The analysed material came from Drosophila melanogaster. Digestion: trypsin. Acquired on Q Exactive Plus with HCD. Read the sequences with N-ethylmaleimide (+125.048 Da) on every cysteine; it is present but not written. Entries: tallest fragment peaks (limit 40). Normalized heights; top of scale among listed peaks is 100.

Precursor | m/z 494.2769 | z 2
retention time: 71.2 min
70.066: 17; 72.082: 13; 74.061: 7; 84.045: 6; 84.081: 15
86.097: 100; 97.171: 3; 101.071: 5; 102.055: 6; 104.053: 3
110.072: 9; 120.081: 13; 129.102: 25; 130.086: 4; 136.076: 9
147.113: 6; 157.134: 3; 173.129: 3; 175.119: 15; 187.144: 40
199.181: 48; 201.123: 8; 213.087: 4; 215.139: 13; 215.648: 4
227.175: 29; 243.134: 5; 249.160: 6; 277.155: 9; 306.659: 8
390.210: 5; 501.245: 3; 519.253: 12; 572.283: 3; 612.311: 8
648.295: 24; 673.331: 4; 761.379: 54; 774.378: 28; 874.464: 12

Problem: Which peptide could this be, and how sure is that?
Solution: ILLEESQR 99%

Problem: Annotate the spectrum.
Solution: 84.045: immonium E-H2O; 86.097: immonium L/I; 101.071: immonium Q; 102.055: immonium E; 175.119: y(1); 199.181: a(2); 215.139: int(LE-CO); 227.175: b(2); 243.134: int(LE); 390.210: y(3); 501.245: y(4)-H2O; 519.253: y(4); 648.295: y(5); 761.379: y(6); 874.464: y(7)

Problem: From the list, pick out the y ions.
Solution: y1, y3, y4, y5, y6 and y7.

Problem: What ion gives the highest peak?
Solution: What appears at m/z 86.097 is immonium L/I, namely the immonium ion of leucine or isoleucine.

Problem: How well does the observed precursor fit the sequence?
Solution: The calculated value is m/z 494.2771, and the resulting error is -0.4 ppm.

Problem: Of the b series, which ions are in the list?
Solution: b2.